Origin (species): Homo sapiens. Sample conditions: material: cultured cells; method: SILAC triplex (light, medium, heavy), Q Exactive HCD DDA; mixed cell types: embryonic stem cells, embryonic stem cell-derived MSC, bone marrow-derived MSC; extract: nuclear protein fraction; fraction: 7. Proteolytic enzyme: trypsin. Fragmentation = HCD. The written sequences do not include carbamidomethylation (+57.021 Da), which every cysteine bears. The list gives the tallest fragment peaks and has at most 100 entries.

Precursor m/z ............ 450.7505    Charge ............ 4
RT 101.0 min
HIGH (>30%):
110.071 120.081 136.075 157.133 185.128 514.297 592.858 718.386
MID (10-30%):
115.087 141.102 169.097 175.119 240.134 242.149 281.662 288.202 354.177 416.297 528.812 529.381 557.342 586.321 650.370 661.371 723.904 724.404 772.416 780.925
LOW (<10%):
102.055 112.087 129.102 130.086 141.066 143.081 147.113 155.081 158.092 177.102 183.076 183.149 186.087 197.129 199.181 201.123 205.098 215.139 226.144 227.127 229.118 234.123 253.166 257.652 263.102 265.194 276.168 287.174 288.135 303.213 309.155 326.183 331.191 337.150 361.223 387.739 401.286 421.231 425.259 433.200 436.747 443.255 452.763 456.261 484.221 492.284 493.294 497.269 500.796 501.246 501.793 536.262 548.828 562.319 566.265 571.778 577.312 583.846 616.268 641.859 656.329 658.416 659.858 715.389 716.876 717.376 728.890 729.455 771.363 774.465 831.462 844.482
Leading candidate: PAANFDAIRDAEILRK (prob. 0.99)
Theoretical neutral mass: 1798.9690 Da; Organism: Homo sapiens; Order taken from the database: P1-A2
Identified fragments: 120.081 = imm F | 592.858 = y10++ | 416.297 = y3 | 650.370 = y11++ | 141.102 = a2 | 354.177 = b4 | 169.097 = b2 | 780.925 = y13++ | 724.404 = y12++ M+1 | 723.904 = y12++ | 557.342 = y9++ | 529.381 = y4 | 240.134 = b3 | 772.416 = y13-NH3++ | 500.796 = y8++ | 265.194 = y4++ | 102.055 = imm E | 129.102 = y1-H2O | 501.246 = b5 | 536.262 = b10++ | 729.455 = y6 | 583.846 = y10-H2O++ | 303.213 = y2 | 326.183 = a4 | 658.416 = y5 | 484.221 = b5-NH3 | 337.150 = b4-NH3 | 548.828 = y9-NH3++ | 147.113 = y1 | 130.086 = y1-NH3 | 616.268 = b6 | 571.778 = b11++ | 112.087 = imm R-NH3 | 715.389 = y12-NH3++ | 844.482 = y7 | 492.284 = y8-NH3++ | 641.859 = y11-NH3++